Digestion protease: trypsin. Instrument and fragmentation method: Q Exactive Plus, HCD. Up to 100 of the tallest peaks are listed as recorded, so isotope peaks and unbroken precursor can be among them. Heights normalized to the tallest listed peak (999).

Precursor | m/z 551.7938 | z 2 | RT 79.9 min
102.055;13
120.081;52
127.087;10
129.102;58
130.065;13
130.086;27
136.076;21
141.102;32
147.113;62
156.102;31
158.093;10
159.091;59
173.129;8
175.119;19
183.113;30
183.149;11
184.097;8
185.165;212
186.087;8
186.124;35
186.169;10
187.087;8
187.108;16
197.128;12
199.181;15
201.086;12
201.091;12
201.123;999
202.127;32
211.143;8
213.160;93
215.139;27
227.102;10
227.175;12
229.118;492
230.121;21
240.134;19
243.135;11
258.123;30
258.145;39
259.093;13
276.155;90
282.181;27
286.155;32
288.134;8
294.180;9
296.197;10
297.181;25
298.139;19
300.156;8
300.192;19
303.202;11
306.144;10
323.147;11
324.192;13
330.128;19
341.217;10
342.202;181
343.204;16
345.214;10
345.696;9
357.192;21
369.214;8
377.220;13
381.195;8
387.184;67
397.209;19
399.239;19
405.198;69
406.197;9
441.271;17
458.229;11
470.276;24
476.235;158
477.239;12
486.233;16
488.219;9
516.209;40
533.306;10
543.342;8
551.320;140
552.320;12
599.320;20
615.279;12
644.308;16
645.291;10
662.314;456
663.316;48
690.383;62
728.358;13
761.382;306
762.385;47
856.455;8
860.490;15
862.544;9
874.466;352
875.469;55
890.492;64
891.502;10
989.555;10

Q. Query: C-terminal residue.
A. K = lysine.

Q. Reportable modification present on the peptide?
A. No modification to report.

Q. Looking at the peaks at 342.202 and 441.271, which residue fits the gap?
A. Delta = 99.069; match: valine (V) (residue mass 99.068).

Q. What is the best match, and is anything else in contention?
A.
* DILVWAEEK (99%)

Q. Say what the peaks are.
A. y1 147.113, y2 276.155, y3 405.198, y4 476.235, y5 662.314, y6 761.382, y6²⁺ 381.195, y7 874.466, b2 229.118, b3 342.202, b4 441.271, y1-H2O 129.102, y1-NH3 130.086, y2-H2O 258.145, y3-H2O 387.184, y4-H2O 458.229, y5-H2O 644.308, y5-NH3 645.291, y5-NH3²⁺ 323.147, y7-H2O 856.455, b3-H2O 324.192, a2 201.123, internal LV-CO 185.165, internal IL-CO 199.181, internal AE 201.086, internal LV 213.160, internal IL 227.175, internal WA 258.123, internal EE 259.093, internal VW 286.155, internal AEE 330.128, internal VWA 357.192, internal LVW 399.239, internal LVWA 470.276, internal VWAE 486.233, internal WAEE 516.209, immonium E 102.055, immonium W 159.091, internal LV-CO M+1 186.169, a2 M+1 202.127, b2 M+1 230.121, b3 M+1 343.204, y3 M+1 406.197, y4 M+1 477.239, y5 M+1 663.316, y6 M+1 762.385, y7 M+1 875.469

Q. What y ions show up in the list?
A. y1, y2, y3, y4, y5, y6 and y7.

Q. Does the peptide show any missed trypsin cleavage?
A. Missed sites: 0.

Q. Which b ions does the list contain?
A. b2, b3 and b4.